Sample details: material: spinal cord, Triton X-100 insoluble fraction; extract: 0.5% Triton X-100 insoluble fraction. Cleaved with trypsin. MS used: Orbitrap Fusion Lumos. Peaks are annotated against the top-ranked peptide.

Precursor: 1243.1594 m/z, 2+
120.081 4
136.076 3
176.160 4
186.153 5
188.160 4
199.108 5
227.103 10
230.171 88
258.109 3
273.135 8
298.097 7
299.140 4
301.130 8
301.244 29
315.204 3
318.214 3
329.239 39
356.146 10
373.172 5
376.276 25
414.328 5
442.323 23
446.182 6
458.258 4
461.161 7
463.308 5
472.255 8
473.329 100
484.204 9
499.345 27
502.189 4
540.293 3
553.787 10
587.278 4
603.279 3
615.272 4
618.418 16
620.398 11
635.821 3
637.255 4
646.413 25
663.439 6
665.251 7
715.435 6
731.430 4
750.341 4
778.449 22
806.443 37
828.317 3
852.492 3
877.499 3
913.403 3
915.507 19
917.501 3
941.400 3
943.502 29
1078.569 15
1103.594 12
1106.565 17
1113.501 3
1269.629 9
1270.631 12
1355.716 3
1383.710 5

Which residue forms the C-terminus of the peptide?
K = lysine.

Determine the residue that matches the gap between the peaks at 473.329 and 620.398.
With a residue mass of 147.068, phenylalanine (F) matches the gap of 147.069.

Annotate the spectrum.
y1	376.276
y2	473.329
y3	620.398
y5	877.499
y7	1103.594
b1	329.239
b2	442.323
b3	499.345
b4	646.413
b5	806.443
b6	943.502
b7	1106.565
b8	1269.629
y4-17	731.430
a1	301.244
a2	414.328
a4	618.418
a5	778.449
a6	915.507
a7	1078.569
PE-28 internal	199.108
PE internal	227.103
EQ internal	258.109
HY-28 internal	273.135
C[+57.0215]H internal	298.097
HY internal	301.130
PEE internal	356.146
C[+57.0215]HY internal	461.161
PEEQ internal	484.204
GFC[+57.0215]H internal	502.189
Imm-F	120.081
Imm-Y	136.076
intact tag	230.171
b8 13C	1270.631

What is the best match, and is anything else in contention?
[+229.1629]-VLGFC[+57.0215]HYYLPEEQFPK[+229.1629]
Probability correct: 0.99

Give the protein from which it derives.
Sodium/potassium-transporting ATPase subunit alpha-3 (Atp1a3, Q6PIC6), residues 542 to 557.